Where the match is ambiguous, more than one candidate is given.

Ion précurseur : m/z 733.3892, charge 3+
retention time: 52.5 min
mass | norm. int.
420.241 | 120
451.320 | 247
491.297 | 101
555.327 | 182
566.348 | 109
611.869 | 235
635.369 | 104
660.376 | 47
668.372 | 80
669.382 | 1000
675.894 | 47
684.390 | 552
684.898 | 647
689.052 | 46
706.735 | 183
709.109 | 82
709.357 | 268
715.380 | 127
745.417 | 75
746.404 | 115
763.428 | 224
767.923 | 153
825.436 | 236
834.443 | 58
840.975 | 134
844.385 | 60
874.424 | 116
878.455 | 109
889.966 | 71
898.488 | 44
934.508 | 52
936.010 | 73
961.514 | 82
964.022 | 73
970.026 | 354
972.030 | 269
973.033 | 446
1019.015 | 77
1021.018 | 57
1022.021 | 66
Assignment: [TMTpro]-DK[TMTpro]EQIDQS[Phospho]DK[TMTpro] (very strong)
Explained intensity: 46%
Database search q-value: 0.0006
Taxon: Plasmodium falciparum
Precursor neutral mass: 2197.146 Da
Fragment ions: {"420.241": "b_1", "451.320": "y_1", "491.297": "b_3^2", "555.327": "b_4^2", "566.348": "y_2", "611.869": "b_5^2", "635.369": "y_3-H3PO4", "660.376": "b_6-H2O^2", "669.382": "b_6^2", "763.428": "y_4-H3PO4", "767.923": "b_8-H3PO4^2", "825.436": "b_9-H3PO4^2", "840.975": "y_9-H3PO4^2", "844.385": "y_4-NH3", "874.424": "b_9^2", "878.455": "y_5-H3PO4", "889.966": "y_9^2"}

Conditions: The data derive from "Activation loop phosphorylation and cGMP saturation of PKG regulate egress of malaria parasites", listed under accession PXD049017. The specimen is from Plasmodium falciparum 3D7. The sample was digested using trypsin. The instrument was Orbitrap Eclipse, and the fragmentation method was CID.